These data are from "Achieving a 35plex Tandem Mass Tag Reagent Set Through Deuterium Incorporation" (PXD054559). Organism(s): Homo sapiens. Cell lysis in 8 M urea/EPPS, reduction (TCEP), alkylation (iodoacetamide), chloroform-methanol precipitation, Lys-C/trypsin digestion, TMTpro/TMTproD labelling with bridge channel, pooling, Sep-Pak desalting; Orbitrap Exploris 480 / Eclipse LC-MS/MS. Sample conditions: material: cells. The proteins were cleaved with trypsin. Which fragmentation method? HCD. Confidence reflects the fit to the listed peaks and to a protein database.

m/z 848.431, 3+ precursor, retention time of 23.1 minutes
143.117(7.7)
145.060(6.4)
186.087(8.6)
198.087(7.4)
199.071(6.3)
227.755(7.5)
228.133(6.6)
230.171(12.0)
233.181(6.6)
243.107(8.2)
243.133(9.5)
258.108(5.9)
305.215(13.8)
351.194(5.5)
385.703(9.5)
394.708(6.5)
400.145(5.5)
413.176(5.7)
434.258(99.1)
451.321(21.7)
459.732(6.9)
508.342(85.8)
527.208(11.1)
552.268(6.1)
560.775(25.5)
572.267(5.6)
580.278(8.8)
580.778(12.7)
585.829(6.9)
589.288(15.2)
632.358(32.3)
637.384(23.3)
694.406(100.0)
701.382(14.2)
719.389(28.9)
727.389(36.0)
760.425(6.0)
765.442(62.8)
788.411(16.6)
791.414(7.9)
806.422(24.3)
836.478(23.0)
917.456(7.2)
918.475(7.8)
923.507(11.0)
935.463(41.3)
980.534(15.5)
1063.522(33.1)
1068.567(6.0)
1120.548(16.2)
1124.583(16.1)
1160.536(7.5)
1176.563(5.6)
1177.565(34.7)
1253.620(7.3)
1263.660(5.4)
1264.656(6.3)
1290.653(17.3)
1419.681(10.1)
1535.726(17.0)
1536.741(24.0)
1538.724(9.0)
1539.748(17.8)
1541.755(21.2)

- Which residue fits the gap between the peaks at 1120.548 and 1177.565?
  The two peaks differ by 57.017; this matches glycine (G), residue mass 57.021.

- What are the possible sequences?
  (+304.21)-EPTSSEQGGLEGSGSAAGEGK(+304.21), probability 0.99

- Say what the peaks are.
  145.060: GS internal | 186.087: QG internal | 228.133: GGL internal | 243.107: QGG internal | 243.133: LE internal | 258.108: EQ internal | 305.215: intact tag | 434.258: b1 | 451.321: y1 | 508.342: y2 | 632.358: b3 | 637.384: y3 | 694.406: y4 | 701.382: b4-H2O | 719.389: b4 | 765.442: y5 | 788.411: b5-H2O | 806.422: b5 | 836.478: y6 | 917.456: b6-H2O | 923.507: y7 | 935.463: b6 | 980.534: y8 | 1063.522: b7 | 1120.548: b8 | 1124.583: y10 | 1160.536: b9-NH3 | 1177.565: b9 | 1253.620: y11 | 1290.653: b10 | 1419.681: b11

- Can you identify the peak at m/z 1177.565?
  Ion: b9. m/z: 1177.565. Corresponds to the first 9 residues (EPTSSEQGG), charge 1+.